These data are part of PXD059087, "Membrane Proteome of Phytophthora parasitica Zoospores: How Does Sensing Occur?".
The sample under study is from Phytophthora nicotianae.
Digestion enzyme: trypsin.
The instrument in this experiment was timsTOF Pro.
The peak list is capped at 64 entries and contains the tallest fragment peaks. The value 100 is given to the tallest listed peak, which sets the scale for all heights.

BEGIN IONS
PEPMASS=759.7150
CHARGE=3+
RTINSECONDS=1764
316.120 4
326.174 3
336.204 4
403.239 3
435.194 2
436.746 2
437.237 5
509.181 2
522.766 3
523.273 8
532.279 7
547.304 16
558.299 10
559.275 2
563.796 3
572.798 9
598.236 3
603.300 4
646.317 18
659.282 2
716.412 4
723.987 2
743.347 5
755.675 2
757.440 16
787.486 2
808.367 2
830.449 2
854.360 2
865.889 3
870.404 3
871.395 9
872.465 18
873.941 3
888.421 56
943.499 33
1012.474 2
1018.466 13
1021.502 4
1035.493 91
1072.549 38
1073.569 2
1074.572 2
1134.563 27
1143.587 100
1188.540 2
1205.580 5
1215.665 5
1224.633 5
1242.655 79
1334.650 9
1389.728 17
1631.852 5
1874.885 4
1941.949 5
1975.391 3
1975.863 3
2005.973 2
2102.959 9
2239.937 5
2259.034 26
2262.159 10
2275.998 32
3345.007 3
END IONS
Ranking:
1. HVVGPGPIDAEAVFQNNEEVR | near certain
Mods: none
Monoisotopic mass: 2276.1186 Da
Explained intensity: 77%
Measured neutral mass: 2276.123 Da
Assigned peaks: 1143.587 b12; 1035.493 y8; 1242.655 b13; 888.421 y7; 1072.549 b11; 943.499 b10; 1134.563 y9; 872.465 b9; 646.317 y5; 1389.728 b14; 547.304 b6; 757.440 b8; 1018.466 y8-NH3; 1334.650 y11; 871.395 y7-NH3; 532.279 y4; 1224.633 b13-H2O; 1205.580 y10; 743.347 y6-NH3; 1941.949 y18; 1631.852 b16; 1874.885 b18; 336.204 b3; 603.300 y10++; 403.239 y3; 870.404 y7-H2O; 326.174 int(PID); 559.275 y9-NH3++; 436.746 b9++